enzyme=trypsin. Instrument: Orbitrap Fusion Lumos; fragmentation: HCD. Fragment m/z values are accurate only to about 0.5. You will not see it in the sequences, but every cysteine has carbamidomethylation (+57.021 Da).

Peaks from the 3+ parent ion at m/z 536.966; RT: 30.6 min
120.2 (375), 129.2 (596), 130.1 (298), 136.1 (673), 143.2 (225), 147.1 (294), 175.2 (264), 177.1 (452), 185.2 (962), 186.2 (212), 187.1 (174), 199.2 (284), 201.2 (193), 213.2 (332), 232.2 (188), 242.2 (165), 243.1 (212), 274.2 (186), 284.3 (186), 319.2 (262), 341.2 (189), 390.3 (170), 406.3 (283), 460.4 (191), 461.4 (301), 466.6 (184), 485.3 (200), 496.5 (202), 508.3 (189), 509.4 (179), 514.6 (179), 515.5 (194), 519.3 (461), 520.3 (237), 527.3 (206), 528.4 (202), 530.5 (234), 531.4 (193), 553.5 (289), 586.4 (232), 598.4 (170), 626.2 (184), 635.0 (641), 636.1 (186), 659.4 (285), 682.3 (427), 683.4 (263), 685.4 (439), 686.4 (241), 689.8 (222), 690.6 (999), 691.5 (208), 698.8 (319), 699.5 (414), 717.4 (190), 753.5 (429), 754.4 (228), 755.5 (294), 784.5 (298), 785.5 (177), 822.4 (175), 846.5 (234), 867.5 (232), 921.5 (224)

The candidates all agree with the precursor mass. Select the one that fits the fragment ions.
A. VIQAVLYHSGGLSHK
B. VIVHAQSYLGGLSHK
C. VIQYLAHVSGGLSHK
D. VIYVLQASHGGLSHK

C, namely VIQYLAHVSGGLSHK. For the b and y ions, the match counts are 12 for A, 9 for B, 16 for C and 9 for D.

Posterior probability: 99%
Fragment ions: 185.2 -> a2, 136.1 -> immonium Y, 635.0 -> y12²⁺, 129.2 -> y1-H2O, 685.4 -> y7, 213.2 -> b2, 698.8 -> y13²⁺, 461.4 -> y9²⁺, 784.5 -> y8, 147.1 -> y1, 755.5 -> y14²⁺, 553.5 -> y11²⁺, 686.4 -> y7+i, 921.5 -> y9, 341.2 -> b3, 284.3 -> y2, 785.5 -> y8+i, 598.4 -> y6